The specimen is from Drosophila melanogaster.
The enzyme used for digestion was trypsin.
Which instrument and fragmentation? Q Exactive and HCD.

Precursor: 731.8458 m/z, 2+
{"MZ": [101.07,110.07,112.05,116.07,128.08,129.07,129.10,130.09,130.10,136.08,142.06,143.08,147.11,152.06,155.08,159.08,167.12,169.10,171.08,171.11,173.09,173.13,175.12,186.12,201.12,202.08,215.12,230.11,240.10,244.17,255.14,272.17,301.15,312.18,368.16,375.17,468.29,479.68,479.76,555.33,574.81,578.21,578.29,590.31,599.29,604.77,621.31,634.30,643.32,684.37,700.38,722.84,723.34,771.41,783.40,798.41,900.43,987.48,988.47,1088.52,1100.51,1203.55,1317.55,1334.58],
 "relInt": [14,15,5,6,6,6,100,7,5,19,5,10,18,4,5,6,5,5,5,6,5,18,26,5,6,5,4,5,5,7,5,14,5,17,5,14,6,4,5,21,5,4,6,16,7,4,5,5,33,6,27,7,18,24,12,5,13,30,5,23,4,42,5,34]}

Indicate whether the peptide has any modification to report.
No reportable modification.

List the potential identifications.
KMDTSESESPVPR, confident

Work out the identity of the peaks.
175.12 y1, 255.14 y2-NH3, 272.17 y2, 375.17 b3, 468.29 y4, 555.33 y5, 684.37 y6, 722.84 precursor-H2O++, 723.34 precursor-NH3++, 771.41 y7, 900.43 y8, 987.48 y9, 1088.52 y10, 1203.55 y11, 1317.55 y12-NH3, 1334.58 y12

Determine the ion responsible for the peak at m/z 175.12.
Ion: y1. m/z: 175.12. Corresponds to the last residue (R), charge 1+.